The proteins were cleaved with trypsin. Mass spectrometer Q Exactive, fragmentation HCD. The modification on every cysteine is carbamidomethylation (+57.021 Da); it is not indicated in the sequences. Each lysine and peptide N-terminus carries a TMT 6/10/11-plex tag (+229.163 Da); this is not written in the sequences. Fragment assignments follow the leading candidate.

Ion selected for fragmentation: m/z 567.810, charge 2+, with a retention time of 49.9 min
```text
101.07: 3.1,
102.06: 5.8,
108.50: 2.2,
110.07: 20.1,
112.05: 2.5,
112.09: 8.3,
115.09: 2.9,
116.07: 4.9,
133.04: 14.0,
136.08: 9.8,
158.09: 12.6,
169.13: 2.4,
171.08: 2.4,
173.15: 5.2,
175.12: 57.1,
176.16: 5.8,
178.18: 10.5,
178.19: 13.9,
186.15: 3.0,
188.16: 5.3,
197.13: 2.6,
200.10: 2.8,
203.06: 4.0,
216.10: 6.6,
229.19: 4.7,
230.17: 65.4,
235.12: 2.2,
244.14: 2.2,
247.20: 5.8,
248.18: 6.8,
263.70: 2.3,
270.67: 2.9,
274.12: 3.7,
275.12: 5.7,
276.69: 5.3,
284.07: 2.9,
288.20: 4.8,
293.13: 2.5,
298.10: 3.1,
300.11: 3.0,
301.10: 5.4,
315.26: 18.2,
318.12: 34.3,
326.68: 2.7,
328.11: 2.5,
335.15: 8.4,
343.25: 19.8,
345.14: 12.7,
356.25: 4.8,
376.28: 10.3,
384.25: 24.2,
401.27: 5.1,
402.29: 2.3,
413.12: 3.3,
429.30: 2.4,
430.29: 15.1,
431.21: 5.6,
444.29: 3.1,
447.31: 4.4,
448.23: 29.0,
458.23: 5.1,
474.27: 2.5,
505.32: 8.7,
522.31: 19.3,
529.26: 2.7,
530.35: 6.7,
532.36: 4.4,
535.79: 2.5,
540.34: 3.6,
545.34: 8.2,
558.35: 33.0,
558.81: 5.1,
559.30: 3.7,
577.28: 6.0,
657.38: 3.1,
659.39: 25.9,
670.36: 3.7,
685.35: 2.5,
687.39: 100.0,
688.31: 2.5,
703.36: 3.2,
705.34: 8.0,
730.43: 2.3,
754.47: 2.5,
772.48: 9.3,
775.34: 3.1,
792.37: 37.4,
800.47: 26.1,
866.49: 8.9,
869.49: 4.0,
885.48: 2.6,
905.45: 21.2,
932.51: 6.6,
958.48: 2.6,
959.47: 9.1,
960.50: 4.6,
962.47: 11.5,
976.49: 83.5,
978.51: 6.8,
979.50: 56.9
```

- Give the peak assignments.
  175.12 -> y1, 335.15 -> y2, 448.23 -> y3, 577.28 -> y4, 705.34 -> y5, 792.37 -> y6, 343.25 -> b1, 430.29 -> b2, 558.35 -> b3, 687.39 -> b4, 800.47 -> b5, 960.50 -> b6, 158.09 -> y1-NH3, 318.12 -> y2-NH3, 431.21 -> y3-NH3, 688.31 -> y5-NH3, 775.34 -> y6-NH3, 540.34 -> b3-H2O, 670.36 -> b4-NH3, 315.26 -> a1, 402.29 -> a2, 530.35 -> a3, 659.39 -> a4, 772.48 -> a5, 932.51 -> a6, 558.81 -> prec-H2O^2, 559.30 -> prec-NH3^2, 216.10 -> int. SQ, 274.12 -> int. IC, 345.14 -> int. SQE, 458.23 -> int. SQEI, 101.07 -> imm. Q, 102.06 -> imm. E, 112.09 -> imm. R-NH3, 133.04 -> imm. C(cam), 230.17 -> tag ion

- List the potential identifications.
  LSQEICR (very strong)

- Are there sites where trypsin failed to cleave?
  No site was missed.

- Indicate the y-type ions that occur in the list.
  y1, y2, y3, y4, y5 and y6.

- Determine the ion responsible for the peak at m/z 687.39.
  mz=687.39; ion=b4; description=the first 4 residues (LSQE), charge 1+